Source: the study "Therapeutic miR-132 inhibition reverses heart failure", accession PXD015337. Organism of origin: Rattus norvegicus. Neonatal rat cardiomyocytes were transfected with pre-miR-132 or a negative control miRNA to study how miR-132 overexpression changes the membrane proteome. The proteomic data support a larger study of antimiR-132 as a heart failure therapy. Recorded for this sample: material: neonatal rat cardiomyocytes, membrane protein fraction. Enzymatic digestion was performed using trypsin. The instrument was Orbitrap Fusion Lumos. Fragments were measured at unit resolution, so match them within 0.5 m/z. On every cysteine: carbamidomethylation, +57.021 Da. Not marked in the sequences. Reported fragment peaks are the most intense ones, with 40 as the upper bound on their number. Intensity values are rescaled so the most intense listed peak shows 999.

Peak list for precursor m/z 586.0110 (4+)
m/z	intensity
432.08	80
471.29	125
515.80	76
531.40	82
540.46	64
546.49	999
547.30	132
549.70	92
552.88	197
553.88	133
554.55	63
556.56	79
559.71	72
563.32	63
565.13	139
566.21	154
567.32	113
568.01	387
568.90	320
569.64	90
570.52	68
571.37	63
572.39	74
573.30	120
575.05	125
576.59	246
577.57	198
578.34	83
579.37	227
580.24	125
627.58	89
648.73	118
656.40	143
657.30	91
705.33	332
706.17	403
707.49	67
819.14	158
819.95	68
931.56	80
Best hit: KSCAEEPEVEPEAHEGDGDKK
Reliability: good
Lower-ranked matches: none
Molecular formula: C95H149N27O40S
Precursor error: -1.1 ppm
Matched intensity: 35%
Cleavages seen: 3 of 20
Protein match: Hepatoma-derived growth factor (Hdgf, Q8VHK7)
Location: 106-126
Protein's organism: Rattus norvegicus
Precursor neutral mass: 2340.015 Da
Order taken from the database: K1-E6, P7-E8, E10-K21
Fragment ions: 515.80 b9^2, 546.49 y15^3, 656.40 y12^2, 705.33 b6, 706.17 y13^2, 819.14 y15^2, 931.56 b8